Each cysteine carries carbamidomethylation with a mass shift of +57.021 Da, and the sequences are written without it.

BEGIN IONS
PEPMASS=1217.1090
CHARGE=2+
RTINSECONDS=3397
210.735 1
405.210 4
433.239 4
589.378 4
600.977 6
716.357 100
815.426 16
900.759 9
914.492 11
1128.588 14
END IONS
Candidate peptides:
- VASFVSSGPDGSTLDVVVPADANTK: 90%
Modified residues: none | Chemical formula: C105H169N27O39 | Share of listed intensity explained: 88% | Backbone bonds with an ion: 6 of 24 | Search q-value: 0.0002 | Protein match: Uncharacterized protein (CHLRE_09g415550v5, A8J4Z4) | Protein positions: 392-416 | Organism: Chlamydomonas reinhardtii | Observed mass: 2432.203 Da | Order not shown by the fragments: V1-F4, V5-L14, D15-V16, P19-D21, A22-K25
Fragment matches: y4 (433.239) | y7 (716.357) | y8 (815.426) | y9 (914.492) | y11 (1128.588) | b4 (405.210)

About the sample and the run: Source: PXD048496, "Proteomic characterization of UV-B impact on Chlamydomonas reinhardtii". Organism(s): Chlamydomonas reinhardtii. Conditions of this sample: material: cells, membrane-enriched pellet; treatment: UV-B; time: 16 h; medium: High Salt Medium. Digested with trypsin. Run on Q Exactive HF.